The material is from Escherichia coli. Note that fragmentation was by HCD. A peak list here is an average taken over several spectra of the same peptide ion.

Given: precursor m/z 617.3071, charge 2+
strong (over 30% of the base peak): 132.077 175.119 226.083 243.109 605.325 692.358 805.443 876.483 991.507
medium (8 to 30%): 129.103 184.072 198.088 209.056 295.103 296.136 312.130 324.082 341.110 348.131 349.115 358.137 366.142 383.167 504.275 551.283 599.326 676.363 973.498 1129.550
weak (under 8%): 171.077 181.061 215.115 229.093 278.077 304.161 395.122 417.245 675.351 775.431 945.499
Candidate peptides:
- NQS(fo)ALSTSIER (99%)
Calculated mass: 1232.5997 Da | Share of listed intensity explained: 62%
Fragment assignments: y_1 = 175.119 | a_2 = 215.115 | b_2-NH3 = 226.083 | b_2 = 243.109 | y_2 = 304.161 | b_3-NH3 = 341.110 | b_3 = 358.137 | y_3 = 417.245 | y_4 = 504.275 | y_10-H2O++ = 551.283 | y_5 = 605.325 | y_6 = 692.358 | y_7 = 805.443 | y_8 = 876.483 | y_9-H2O = 973.498 | y_9 = 991.507